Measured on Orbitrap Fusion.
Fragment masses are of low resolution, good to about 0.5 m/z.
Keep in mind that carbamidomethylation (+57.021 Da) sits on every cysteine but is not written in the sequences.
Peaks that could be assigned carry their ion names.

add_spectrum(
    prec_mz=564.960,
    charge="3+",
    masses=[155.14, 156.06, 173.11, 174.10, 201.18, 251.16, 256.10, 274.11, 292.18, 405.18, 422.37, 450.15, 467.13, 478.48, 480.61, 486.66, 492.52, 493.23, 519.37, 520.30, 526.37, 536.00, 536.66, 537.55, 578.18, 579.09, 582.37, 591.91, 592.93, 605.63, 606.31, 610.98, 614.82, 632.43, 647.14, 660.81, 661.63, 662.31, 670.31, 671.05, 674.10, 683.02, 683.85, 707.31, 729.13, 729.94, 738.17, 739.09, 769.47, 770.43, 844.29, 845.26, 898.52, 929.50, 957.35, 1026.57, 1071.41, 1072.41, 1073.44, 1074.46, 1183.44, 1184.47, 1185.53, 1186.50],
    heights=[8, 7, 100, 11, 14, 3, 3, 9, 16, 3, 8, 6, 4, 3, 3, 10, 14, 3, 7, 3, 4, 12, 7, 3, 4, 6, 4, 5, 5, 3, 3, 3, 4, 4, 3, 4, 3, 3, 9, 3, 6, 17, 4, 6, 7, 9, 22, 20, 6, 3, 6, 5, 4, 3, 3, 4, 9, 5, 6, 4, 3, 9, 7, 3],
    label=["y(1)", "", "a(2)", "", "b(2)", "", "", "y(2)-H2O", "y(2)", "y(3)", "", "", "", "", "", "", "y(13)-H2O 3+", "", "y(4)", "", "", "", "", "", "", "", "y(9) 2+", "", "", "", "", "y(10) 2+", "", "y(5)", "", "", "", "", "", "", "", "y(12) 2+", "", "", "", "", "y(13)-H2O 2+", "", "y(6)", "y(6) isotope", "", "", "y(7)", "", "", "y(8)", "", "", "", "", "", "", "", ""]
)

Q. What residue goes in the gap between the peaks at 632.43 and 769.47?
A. The distance between the peaks is 137.04, which fits the residue mass of histidine (H), 137.06.

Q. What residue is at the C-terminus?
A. Lysine (K).

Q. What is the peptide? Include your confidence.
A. TVQGSGHQEHINIHK[Label:13C(6)15N(2)]
Estimated probability: 0.99

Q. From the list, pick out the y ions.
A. y1, y2, y3, y4, y5, y6, y7, y8, y9, y10 and y12.